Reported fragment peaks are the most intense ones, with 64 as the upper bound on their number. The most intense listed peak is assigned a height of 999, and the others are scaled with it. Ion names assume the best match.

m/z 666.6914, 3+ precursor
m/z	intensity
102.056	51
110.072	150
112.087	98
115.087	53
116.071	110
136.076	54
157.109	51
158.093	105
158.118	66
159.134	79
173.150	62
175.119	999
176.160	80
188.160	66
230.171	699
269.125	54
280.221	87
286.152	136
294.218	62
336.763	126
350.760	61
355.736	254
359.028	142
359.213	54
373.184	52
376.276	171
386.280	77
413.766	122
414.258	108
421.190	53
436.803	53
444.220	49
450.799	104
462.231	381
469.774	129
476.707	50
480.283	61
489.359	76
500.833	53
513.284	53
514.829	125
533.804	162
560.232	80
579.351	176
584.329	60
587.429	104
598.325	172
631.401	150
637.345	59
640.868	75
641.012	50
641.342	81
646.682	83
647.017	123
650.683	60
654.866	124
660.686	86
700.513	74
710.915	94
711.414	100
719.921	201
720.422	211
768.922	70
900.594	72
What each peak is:
mz,ion
175.119,y(1)+ +R
462.231,y(4)+ +ASE
587.429,b(1)+ +[+229.1629]-K[+229.1629]
294.218,b(1)++
700.513,b(2)+ +I
350.760,b(2)++
386.280,b(3)++ +A
900.594,b(4)+ +E
450.799,b(4)++
514.829,b(5)++ +Q
598.325,b(6)++ +E[+37.9469]
654.866,b(7)++ +L
711.414,b(8)++ +L
768.922,b(9)++ +D
157.109,y(1)-H2O+
158.093,y(1)-NH3+
286.152,y(2)-H2O+
373.184,y(3)-H2O+
444.220,y(4)-H2O+
560.232,y(5)-NH3+
476.707,y(8)-H2O++
660.686,prec-H2O+++
102.056,E immonium
112.087,R-NH3 immonium
230.171,whole tag
Possible identities:
1) [+229.1629]-K[+229.1629]IAEQELLDASER + a calcium ion in place of two protons (+37.947 Da) (site open) - probable, 90%
Measured neutral mass: 1997.052 Da

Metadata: The sample was sourced from Mus musculus. The sample: strain: C57BL/6 background; material: tibialis anterior muscle; health: mixed: healthy and Duchenne muscular dystrophy models; time: 80 weeks of age; multiplexed genotypes: wild type, mdx, mdx52 (3 mice each); fraction: IEF fraction 46. The peptides result from digestion with trypsin. For these measurements the instrument was Q Exactive and fragmentation was done by HCD.